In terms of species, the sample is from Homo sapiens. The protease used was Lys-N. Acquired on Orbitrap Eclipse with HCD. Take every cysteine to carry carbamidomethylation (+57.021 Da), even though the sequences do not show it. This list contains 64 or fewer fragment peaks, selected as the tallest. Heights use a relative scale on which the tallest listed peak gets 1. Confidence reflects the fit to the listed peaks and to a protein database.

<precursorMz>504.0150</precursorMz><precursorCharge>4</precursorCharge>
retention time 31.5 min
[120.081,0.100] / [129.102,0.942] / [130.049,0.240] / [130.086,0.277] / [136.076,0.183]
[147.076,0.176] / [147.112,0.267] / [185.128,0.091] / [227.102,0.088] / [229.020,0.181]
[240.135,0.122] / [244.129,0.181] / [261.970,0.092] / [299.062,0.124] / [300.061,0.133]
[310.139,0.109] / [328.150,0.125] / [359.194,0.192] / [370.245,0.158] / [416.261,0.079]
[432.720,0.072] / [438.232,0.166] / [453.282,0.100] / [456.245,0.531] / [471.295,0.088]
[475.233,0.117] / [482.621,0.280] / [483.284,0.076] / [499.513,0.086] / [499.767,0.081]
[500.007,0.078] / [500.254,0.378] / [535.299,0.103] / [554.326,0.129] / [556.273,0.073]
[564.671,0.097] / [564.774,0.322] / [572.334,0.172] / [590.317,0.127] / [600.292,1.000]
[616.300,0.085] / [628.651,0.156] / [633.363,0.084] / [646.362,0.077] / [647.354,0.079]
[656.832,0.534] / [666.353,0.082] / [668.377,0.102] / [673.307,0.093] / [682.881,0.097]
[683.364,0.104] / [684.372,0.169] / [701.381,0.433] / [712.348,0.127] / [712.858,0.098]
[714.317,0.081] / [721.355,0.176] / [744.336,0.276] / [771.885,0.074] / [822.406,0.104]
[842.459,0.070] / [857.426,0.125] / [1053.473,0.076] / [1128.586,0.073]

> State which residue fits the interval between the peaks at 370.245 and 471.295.
The match is threonine (T): gap 101.050, residue mass 101.048.

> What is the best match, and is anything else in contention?
KQITTELAEHRSYPPDK - 99%

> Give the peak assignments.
{"120.081": "b(2)-H2O++", "129.102": "y(1)-H2O+", "130.086": "y(1)-NH3+", "136.076": "immonium Y", "147.112": "y(1)+", "185.128": "internal-LA", "240.135": "b(2)-NH3+", "244.129": "y(2)-H2O+", "310.139": "internal-PPD", "359.194": "y(3)+", "370.245": "b(3)+", "438.232": "y(11)+++", "453.282": "b(4)-H2O+", "456.245": "y(4)+", "471.295": "b(4)+", "499.513": "parent-H2O++++", "499.767": "parent-NH3++++", "500.254": "y(8)++", "554.326": "b(5)-H2O+", "556.273": "y(9)-NH3++", "564.774": "y(9)++", "572.334": "b(5)+", "600.292": "y(10)++", "656.832": "y(11)++", "683.364": "b(6)-H2O+", "701.381": "b(6)+", "712.348": "y(12)-H2O++", "721.355": "y(12)++", "771.885": "y(13)++", "822.406": "y(14)++"}